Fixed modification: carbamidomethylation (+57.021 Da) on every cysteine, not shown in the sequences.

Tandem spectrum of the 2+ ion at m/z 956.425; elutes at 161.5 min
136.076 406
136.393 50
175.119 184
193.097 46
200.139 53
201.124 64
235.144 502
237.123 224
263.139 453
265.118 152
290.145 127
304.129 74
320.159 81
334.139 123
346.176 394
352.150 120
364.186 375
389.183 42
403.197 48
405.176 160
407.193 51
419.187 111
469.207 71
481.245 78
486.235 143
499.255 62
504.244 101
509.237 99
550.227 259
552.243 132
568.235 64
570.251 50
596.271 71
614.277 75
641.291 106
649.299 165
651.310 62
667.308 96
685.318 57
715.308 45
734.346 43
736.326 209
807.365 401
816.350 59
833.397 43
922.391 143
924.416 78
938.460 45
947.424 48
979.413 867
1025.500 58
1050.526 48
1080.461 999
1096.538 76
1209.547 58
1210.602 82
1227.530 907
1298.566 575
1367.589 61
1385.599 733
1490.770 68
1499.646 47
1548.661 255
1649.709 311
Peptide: YVTYSAFTGDASVMEDR, probability 99%
Mods: none | Molecular formula: C83H122N20O30S | Monoisotopic mass: 1910.8356 Da | Cleavages seen: 15 of 16 | Neutral mass: 1910.835 Da | Order not shown by the fragments: Y1-V2
Annotated peaks:
- 136.076: imm. Y
- 175.119: y1
- 201.124: int. VT
- 235.144: a2
- 237.123: int. TY-CO
- 263.139: b2
- 265.118: int. TY
- 290.145: y2
- 320.159: int. AFT
- 334.139: int. TYS-H2O
- 346.176: b3-H2O
- 352.150: int. TYS
- 364.186: b3
- 389.183: int. ASVM
- 407.193: int. SAFT
- 419.187: y3
- 469.207: int. YSAF
- 509.237: b4-H2O
- 550.227: y4
- 596.271: b5-H2O
- 614.277: b5
- 649.299: y5
- 667.308: b6-H2O
- 685.318: b6
- 736.326: y6
- 807.365: y7
- 816.350: y15-H2O^2
- 922.391: y8
- 947.424: p-H2O^2
- 979.413: y9
- 1080.461: y10
- 1227.530: y11
- 1298.566: y12
- 1367.589: y13-H2O
- 1385.599: y13
- 1548.661: y14
- 1649.709: y15

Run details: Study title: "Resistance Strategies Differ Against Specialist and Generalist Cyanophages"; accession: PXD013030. Sample conditions: organism: Synechococcus; treatment: uninfected. Digestion was done with trypsin. Acquisition details: instrument Q Exactive, fragmentation HCD.